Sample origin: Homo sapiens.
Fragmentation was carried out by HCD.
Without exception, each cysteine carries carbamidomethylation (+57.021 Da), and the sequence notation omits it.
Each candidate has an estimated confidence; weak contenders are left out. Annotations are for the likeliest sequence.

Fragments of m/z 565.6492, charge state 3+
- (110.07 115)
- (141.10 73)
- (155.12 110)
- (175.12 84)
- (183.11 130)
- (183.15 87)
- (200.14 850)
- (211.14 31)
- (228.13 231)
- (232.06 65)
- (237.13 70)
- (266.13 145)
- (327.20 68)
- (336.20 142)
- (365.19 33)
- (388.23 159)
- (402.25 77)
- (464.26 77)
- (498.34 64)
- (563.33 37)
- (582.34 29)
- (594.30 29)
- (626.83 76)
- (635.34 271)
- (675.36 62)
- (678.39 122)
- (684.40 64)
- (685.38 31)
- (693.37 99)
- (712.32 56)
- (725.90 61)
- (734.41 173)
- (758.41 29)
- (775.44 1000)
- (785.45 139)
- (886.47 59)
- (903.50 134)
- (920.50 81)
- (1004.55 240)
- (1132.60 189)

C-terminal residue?
Arginine (R).

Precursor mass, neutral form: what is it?
From (m/z − 1.00728) × 3 we get 1693.926 Da.

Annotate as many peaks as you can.
imm. H 110.07
y1 175.12
internal PL-28 183.15
a2 200.14
internal PL 211.14
b2 228.13
internal VH 237.13
internal HQ 266.13
b3 327.20
internal VVH 336.20
internal VHQ 365.19
y6^2 388.23
y3 402.25
internal VVHQ 464.26
b5 563.33
y10^2 635.34
y5 678.39
y12-17^2 725.90
y6-17 758.41
y6 775.44
y7-17 886.47
y7 903.50
b8 920.50
y8 1004.55

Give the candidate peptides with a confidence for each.
NIVVHQTQPLYNIR
Conf.: almost certain, 99%

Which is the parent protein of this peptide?
Polycomb group RING finger protein 6 (PCGF6, Q9BYE7), residues 173 to 186.